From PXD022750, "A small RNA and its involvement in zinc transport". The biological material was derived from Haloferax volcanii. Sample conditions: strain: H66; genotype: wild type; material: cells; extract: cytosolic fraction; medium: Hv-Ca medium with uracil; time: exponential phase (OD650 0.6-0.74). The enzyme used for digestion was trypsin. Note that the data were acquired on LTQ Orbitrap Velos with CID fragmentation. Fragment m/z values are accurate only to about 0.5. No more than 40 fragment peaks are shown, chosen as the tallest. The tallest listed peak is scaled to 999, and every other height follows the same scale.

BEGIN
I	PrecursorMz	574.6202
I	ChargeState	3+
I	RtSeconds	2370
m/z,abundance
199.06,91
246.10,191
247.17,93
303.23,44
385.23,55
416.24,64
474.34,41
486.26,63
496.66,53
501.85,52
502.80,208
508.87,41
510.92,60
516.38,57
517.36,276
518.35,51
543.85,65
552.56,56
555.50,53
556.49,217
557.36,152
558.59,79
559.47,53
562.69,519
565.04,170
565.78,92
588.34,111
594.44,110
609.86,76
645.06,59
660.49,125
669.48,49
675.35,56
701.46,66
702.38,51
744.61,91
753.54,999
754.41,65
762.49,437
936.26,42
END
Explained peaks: 753.54 (y14-H2O^2+) | 762.49 (y14^2+) | 517.36 (y4) | 660.49 (y13-H2O^2+) | 588.34 (y5) | 594.44 (b12-H2O^2+) | 199.06 (b2) | 609.86 (y12-H2O^2+) | 701.46 (b14-H2O^2+) | 416.24 (y3) | 486.26 (b4) | 510.92 (y10^2+) | 675.35 (y6) | 385.23 (b3) | 501.85 (y10-H2O^2+) | 518.35 (y4 iso1) | 669.48 (y13^2+) | 303.23 (y2)
Assignment: VVWTSESGSNSATLQR, 99%
Modified residues: none | Backbone bonds with an ion: 9 of 15